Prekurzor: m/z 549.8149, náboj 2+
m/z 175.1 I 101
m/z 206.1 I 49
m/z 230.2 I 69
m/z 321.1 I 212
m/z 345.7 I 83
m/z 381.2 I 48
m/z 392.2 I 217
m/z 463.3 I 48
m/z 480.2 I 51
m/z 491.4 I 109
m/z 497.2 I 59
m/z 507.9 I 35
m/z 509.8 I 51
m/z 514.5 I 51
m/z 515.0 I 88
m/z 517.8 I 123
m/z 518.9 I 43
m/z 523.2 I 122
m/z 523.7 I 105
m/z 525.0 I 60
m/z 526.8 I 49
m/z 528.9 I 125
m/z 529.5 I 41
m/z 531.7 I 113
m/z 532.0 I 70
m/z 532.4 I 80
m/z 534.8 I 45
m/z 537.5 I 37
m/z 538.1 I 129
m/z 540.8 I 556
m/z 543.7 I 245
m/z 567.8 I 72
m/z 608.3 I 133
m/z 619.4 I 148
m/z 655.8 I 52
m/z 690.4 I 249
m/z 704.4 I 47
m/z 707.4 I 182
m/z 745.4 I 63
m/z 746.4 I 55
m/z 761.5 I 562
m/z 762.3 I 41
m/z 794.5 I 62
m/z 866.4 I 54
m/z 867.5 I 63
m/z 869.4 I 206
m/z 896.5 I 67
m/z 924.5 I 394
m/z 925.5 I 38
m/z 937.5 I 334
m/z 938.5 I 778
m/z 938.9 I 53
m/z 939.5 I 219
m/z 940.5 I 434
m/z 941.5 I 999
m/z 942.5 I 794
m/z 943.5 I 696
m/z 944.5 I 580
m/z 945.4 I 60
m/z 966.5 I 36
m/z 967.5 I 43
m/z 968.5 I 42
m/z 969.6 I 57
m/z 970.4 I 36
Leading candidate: (+304.21)-SVGAAAYR - 99%
Calculated monoisotopic mass: 1097.6154 Da | Precursor error: -0.1 ppm | Share of listed intensity explained: 28% | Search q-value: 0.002 | Precursor neutral mass: 1097.615 Da | Termini: one end was not made by the enzyme
Assigned peaks:
  761.5 b6
  540.8 precursor-H2O^2
  924.5 b7
  690.4 b5
  392.2 b1
  321.1 y2-NH3
  707.4 y7
  619.4 b4
  608.3 y6
  491.4 b2
  175.1 y1
  896.5 a7
  480.2 y4
  762.3 b6 13C
  925.5 b7 13C

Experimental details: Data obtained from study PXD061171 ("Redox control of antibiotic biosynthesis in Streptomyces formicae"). The biological material was derived from Streptomyces formicae. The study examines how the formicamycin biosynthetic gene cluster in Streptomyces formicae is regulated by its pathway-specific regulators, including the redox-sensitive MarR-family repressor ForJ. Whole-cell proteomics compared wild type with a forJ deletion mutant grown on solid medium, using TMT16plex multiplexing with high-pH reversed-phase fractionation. Sample conditions: material: whole-cell biomass; medium: SFM agar; time: 5 days growth. The enzyme used for digestion was trypsin. Instrument: Orbitrap Eclipse (fragmentation by CID). Fragment m/z values are accurate only to about 0.5.